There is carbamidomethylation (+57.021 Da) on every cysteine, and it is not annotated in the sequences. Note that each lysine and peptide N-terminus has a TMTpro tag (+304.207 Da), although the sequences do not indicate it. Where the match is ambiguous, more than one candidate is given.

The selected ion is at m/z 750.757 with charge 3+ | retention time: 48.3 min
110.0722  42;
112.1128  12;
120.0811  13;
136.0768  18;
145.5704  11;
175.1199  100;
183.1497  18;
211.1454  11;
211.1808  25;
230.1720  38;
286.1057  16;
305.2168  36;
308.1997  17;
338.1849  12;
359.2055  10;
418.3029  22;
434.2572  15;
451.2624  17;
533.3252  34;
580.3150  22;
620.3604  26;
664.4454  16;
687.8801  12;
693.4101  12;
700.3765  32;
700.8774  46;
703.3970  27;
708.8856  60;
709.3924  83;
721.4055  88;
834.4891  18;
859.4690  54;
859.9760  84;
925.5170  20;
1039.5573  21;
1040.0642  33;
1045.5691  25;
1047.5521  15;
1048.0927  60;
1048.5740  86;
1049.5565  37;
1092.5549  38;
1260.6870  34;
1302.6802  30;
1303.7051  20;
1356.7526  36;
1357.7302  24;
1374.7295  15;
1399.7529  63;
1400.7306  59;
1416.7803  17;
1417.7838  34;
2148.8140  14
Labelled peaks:
120.0811: imm. F
136.0768: imm. Y
175.1199: y1
305.2168: whole tag
308.1997: int. IPP
338.1849: y2
418.3029: b1
451.2624: y3
533.3252: b2
580.3150: y4
620.3604: b3
693.4101: a4
700.3765: y11-NH3²⁺
700.8774: y11-NH3²⁺ isotope
703.3970: b4-H2O
708.8856: y11²⁺
709.3924: y11²⁺ isotope
721.4055: b4
834.4891: b5
859.4690: y14²⁺
859.9760: y14²⁺ isotope
1092.5549: y8-NH3
1302.6802: y10-NH3
1399.7529: y11-NH3
1416.7803: y11
Potential peptides:
* LDSTIPPLPFREEIYR | confident
PTMs: only the fixed ones
Elemental formula: C98[13C]7H165N23[15N]2O29
Monoisotopic mass: 2249.2381 Da
Bonds covered: 9 of 15
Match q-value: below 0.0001
Protein: Fatty-acid amide hydrolase 1 (Faah, O08914)
Neutral mass: 2249.249 Da
Residues whose order the peaks leave open: P6-E12

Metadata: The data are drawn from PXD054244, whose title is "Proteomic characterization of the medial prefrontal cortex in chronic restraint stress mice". The sample was sourced from Mus musculus. Recorded for this sample: material: medial prefrontal cortex. Cleavage enzyme: trypsin. Instrument | Orbitrap Fusion Lumos.